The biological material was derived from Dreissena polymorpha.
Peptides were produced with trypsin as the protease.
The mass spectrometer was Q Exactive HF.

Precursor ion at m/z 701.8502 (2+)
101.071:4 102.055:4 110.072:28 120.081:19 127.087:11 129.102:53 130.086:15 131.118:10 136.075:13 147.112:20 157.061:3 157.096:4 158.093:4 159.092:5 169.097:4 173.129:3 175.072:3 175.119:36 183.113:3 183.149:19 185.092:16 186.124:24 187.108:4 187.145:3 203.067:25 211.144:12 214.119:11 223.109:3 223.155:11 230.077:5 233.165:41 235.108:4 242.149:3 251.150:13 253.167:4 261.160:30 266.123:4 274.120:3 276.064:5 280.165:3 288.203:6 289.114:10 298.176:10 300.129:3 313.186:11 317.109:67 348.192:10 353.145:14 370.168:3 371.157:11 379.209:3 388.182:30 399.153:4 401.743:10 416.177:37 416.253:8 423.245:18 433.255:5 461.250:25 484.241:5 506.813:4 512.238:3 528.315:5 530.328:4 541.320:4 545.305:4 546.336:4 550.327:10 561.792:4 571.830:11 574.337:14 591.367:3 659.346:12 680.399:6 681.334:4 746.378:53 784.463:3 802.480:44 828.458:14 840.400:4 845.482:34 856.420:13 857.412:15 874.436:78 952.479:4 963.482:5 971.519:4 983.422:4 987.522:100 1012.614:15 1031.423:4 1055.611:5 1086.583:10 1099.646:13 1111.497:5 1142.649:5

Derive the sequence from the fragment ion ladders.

For precursor m/z 701.8502 and charge 2+: neutral mass 1401.686 Da.

Take water plus a proton (19.018) as the start and read the y series from the C-terminus:
y1 175.119: +156.101 = R
y2 288.203: +113.084 = L/I
y4 545.305: +257.102 = a gap that may be A + W, or C(+57.02) + P, or E + Q (this step gives no order)
y5 659.346: +114.041 = N
y6 746.378: +87.032 = S
y7 874.436: +128.058 = Q
y8 987.522: +113.086 = L/I
y9 1086.583: +99.061 = V
Last y ion to MH+: 316.11 = a gap that this step does not resolve

b series (read from the N-terminus; start 1.007, a proton):
b2 203.067: +202.060 = a gap that may be A + M, or D + S (this step gives no order)
b3 317.109: +114.042 = N
b4 416.177: +99.068 = V

These singly charged ions give only part of the sequence: <gap 202.060>NVLQSN<gap 257.102>LR. L stands for leucine or isoleucine, which have the same mass.

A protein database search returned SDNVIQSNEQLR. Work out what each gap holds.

- SD: calculated 202.059, observed 202.060
- EQ: calculated 257.101, observed 257.102
The peptide's calculated mass is 1401.685 Da.

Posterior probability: 0.99
Matched peaks:
- 101.071: imm Q
- 102.055: imm E
- 158.093: y(1)-NH3
- 175.072: a(2)
- 175.119: y(1)
- 203.067: b(2)
- 288.203: y(2)
- 289.114: a(3)
- 317.109: b(3)
- 388.182: a(4)
- 399.153: b(4)-NH3
- 416.177: b(4)
- 512.238: b(5)-NH3
- 545.305: y(4)
- 659.346: y(5)
- 746.378: y(6)
- 856.420: y(7)-H2O
- 857.412: y(7)-NH3
- 874.436: y(7)
- 987.522: y(8)
- 1086.583: y(9)